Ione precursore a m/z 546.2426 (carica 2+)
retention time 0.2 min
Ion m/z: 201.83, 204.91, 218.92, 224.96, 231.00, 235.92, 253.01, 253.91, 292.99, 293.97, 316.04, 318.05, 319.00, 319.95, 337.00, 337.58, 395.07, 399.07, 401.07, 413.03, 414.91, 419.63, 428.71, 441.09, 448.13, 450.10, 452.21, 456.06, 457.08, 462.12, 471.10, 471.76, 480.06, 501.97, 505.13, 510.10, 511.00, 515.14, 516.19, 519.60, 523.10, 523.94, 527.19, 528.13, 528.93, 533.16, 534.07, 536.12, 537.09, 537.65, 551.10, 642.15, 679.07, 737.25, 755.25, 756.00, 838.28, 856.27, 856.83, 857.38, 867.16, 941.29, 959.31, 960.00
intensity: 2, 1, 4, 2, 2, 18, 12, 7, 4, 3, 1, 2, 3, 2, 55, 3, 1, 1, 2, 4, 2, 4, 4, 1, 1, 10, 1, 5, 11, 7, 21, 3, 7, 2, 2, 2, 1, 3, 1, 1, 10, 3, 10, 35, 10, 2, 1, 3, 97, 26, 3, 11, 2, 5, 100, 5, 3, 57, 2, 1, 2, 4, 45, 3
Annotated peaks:
- b7, 755.25
- parent-H2O(2+), 537.09
- b8, 856.27
- y3, 337.00
- b9, 959.31
- b9-H2O(2+), 471.10
- y2, 235.92
- b6, 642.15
- y4, 450.10
- b5-H2O, 523.10
- b9(2+), 480.06
- b7-H2O, 737.25
- b4, 413.03
- b9-H2O, 941.29
- y2-NH3, 218.92
- b8-H2O, 838.28
- b5-H2O iso1, 523.94
- y5, 551.10
- y3-H2O, 319.00
Ranked matches:
* SHSTQTLTCN (0.99)
Formula: C42H70N14O18S; Monoisotopic mass: 1090.4713 Da; Precursor mass error: -0.6 ppm; Explained intensity: 70%; Cleavages seen: 6 of 9; Source protein: C4b-binding protein alpha chain (C4BPA, P04003); Position in protein: 88-97; Organism: Homo sapiens; Specificity: one end was not made by the enzyme

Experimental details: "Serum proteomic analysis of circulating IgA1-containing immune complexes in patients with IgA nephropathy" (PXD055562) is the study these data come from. The sample analysed here came from Homo sapiens. The enzyme used for digestion was trypsin. Data were collected on LTQ Orbitrap Velos. Expect fragment mass errors of up to 0.5 m/z.